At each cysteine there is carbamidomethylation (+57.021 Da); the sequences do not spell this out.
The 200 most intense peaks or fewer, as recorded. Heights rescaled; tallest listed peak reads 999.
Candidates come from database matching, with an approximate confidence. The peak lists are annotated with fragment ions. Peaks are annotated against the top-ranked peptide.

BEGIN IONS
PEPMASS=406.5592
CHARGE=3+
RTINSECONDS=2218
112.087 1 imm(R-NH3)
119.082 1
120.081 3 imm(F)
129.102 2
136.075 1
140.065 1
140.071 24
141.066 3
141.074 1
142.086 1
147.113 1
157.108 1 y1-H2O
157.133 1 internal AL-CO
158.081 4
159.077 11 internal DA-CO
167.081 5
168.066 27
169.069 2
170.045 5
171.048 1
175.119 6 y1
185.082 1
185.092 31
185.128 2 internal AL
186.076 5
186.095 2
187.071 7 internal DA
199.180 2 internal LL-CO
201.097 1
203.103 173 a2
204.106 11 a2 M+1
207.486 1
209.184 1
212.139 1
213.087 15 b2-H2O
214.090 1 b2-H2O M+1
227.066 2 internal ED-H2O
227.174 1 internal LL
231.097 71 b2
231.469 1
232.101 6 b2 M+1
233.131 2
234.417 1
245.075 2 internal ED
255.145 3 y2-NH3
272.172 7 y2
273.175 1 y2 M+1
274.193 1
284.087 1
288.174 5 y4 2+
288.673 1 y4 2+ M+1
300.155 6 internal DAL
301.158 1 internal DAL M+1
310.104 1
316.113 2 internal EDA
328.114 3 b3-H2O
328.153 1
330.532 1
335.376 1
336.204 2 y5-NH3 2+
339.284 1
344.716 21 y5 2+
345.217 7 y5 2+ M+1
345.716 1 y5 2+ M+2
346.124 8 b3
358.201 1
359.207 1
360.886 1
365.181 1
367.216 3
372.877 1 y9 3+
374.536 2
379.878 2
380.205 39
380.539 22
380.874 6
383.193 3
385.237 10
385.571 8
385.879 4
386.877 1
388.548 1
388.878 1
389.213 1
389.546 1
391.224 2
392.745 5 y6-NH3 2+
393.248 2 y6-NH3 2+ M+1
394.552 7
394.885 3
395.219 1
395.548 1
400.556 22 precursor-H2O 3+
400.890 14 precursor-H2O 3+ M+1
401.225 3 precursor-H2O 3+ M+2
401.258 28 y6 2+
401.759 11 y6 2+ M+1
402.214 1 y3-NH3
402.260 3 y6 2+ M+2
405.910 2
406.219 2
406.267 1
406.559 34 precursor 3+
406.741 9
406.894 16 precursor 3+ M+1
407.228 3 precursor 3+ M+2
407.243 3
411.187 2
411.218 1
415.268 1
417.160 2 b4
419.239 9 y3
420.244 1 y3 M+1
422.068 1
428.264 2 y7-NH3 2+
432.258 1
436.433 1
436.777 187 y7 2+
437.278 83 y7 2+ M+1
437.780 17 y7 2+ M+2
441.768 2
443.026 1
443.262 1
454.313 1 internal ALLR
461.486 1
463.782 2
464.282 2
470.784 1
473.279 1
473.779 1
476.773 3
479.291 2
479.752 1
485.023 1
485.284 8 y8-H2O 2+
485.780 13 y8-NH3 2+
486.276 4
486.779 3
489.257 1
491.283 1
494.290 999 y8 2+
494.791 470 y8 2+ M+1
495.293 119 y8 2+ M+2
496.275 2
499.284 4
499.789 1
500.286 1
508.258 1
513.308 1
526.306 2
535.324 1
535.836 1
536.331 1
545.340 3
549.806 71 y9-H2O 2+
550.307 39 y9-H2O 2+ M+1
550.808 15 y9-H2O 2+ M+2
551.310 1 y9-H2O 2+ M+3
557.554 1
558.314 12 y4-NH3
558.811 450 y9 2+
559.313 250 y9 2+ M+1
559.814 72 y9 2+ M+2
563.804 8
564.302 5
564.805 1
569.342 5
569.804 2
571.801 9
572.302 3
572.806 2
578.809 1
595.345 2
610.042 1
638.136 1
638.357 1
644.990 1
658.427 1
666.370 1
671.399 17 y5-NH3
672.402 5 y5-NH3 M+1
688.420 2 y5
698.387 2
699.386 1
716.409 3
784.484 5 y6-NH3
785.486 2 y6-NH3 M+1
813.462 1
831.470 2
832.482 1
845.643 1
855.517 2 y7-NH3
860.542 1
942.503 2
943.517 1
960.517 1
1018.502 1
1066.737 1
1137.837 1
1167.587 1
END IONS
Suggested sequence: TEDALLRFPR, 0.99
Monoisotopic mass: 1216.6564 Da
Mass error: -0.5 ppm
Explained intensity: 89%
Residues the ladder does not order: none

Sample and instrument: Sample details: run type: standard. Fragmented by HCD. The sample consists of synthetic peptides.